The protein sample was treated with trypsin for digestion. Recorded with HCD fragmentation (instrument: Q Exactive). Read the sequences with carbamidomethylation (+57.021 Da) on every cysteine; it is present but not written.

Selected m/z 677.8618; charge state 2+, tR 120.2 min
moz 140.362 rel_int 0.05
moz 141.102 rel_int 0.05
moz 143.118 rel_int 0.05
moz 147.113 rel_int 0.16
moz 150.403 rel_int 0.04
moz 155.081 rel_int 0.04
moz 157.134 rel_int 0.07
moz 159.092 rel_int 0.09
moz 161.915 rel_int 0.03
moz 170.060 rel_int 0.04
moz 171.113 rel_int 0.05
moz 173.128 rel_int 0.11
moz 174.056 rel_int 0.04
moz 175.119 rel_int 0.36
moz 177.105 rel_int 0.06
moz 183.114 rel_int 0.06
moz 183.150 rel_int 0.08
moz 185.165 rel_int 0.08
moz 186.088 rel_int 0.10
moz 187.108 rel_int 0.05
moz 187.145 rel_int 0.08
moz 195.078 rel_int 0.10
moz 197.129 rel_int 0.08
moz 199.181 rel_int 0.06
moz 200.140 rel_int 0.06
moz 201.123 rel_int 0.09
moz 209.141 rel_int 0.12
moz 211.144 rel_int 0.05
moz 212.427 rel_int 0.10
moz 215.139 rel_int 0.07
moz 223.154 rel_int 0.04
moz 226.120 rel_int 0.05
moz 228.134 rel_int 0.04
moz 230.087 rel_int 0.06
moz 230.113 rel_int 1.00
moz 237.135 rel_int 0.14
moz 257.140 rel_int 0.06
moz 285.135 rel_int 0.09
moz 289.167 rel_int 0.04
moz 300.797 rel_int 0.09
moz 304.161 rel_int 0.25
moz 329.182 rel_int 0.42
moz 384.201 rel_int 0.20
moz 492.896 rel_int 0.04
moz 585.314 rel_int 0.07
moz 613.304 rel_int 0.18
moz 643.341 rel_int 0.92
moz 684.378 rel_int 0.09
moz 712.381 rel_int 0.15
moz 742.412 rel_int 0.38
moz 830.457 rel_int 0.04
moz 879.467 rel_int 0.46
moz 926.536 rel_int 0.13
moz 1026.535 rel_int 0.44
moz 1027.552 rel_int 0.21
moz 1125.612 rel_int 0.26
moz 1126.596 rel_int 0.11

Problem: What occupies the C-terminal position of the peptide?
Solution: That is arginine (R).

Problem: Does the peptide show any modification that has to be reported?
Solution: Negative.

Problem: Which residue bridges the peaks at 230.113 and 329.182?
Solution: They sit 99.069 apart, and that matches valine (V) (residue mass 99.068).

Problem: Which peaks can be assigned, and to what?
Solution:
175.119 → y1 +R
304.161 → y2 +E
643.341 → y5 +PLE
742.412 → y6 +V
879.467 → y7 +H
1026.535 → y8 +F
1125.612 → y9 +V
230.113 → b2 +TQ
329.182 → b3 +V
613.304 → b5 +FH
712.381 → b6 +V
585.314 → a5
684.378 → a6
183.150 → internal-PL-CO
197.129 → internal-VP
200.140 → internal-QV-CO
209.141 → internal-HV-CO
211.144 → internal-PL
228.134 → internal-QV
237.135 → internal-HV
257.140 → internal-FH-CO
285.135 → internal-FH
384.201 → internal-VFH

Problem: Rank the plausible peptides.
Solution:
* TQVFHVPLEER - very high, 99%